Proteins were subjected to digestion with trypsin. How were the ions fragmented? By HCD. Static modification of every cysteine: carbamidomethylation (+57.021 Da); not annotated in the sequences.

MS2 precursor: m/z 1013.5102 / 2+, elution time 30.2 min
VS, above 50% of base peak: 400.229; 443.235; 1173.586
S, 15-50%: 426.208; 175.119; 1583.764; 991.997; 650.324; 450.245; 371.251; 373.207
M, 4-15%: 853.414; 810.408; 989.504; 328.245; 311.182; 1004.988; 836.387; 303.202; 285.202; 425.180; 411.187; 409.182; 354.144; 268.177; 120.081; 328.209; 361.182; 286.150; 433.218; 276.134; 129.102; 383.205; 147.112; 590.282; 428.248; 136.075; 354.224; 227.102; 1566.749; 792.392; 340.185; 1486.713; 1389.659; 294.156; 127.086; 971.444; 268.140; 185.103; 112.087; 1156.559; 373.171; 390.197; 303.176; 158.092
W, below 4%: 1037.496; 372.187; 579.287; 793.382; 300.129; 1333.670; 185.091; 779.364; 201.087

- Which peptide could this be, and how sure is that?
  (+43.01)-KRDPPSEPSPLEAEFQR 0.99

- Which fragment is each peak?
  immonium R-NH3 at 112.09 | immonium F at 120.08 | y1-NH3 at 158.09 | y1 at 175.12 | PS internal at 185.09 | EA internal at 201.09 | EP internal at 227.10 | FQ internal at 276.13 | y2-NH3 at 286.15 | y2 at 303.18 | b2-NH3 at 311.18 | b2 at 328.21 | PLE internal at 340.19 | PPSE internal at 411.19 | b3-NH3 at 426.21 | y3-NH3 at 433.22 | b3 at 443.24 | y3 at 450.25 | y4 at 579.29 | y5 at 650.32 | y6 at 779.36 | y14²⁺ at 792.39 | b7-NH3 at 836.39 | b7 at 853.41 | y8 at 989.50 | precursor-NH3²⁺ at 1004.99 | b9 at 1037.50 | y10-NH3 at 1156.56 | y10 at 1173.59 | y12 at 1389.66 | y13 at 1486.71 | y14-NH3 at 1566.75 | y14 at 1583.76

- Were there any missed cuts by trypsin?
  The sequence shows 2: after K1 and R2.

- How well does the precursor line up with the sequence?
  The theoretical value, m/z 1013.5031, yields a relative error of +7.0 ppm.